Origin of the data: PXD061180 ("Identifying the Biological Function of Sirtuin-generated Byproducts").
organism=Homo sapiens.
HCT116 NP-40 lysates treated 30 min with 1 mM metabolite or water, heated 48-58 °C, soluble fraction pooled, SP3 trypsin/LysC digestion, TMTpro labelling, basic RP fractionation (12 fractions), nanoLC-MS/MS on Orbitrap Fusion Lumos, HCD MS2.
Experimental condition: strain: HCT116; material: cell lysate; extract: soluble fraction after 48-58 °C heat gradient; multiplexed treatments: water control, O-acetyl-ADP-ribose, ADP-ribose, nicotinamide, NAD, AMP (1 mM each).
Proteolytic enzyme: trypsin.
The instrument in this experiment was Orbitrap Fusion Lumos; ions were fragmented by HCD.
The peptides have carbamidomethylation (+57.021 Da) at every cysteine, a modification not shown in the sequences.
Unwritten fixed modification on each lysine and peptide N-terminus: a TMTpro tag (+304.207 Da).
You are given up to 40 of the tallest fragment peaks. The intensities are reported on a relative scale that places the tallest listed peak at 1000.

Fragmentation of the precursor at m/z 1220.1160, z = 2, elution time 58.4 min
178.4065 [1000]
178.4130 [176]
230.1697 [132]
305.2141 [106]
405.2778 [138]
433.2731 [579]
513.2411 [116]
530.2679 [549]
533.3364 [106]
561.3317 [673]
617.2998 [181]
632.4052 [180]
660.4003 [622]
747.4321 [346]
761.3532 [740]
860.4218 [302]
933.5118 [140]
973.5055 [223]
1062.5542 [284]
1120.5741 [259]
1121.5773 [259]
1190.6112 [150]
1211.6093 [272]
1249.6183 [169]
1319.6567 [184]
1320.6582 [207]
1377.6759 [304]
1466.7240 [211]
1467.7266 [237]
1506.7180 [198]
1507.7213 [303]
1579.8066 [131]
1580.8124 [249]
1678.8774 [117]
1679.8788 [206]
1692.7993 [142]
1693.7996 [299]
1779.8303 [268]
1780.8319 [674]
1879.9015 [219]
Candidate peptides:
  QQVSWEQEFLVGSSPGGSGR (confidence 99%)
Mods: only the fixed ones; Elemental formula: C100[13C]7H164N28[15N]2O35; Backbone bonds with an ion: 13 of 19; Organism: Homo sapiens; Stretches of unproven order: G12-S13, P15-R20
Marked peaks: 761.35 is y9, 561.33 is b2, 660.40 is b3, 433.27 is b1, 530.27 is y6, 747.43 is b4, 1377.68 is y14, 1507.72 is y15+i, 860.42 is y10, 1062.55 is b6, 1211.61 is prec-NH3(2+), 1779.83 is y17, 1121.58 is y12+i, 1120.57 is y12, 1580.81 is b10+i, 1467.73 is b9+i, 973.51 is y11, 1466.72 is b9, 1320.66 is b8+i, 1679.88 is b11+i, 1506.72 is y15, 1319.66 is b8, 617.30 is y7, 632.41 is a3, 1249.62 is y13, 1190.61 is b7, 1692.80 is y16, 933.51 is b5, 405.28 is a1, 1579.81 is b10, 1678.88 is b11, 513.24 is y6-NH3, 305.21 is tag ion, 533.34 is a2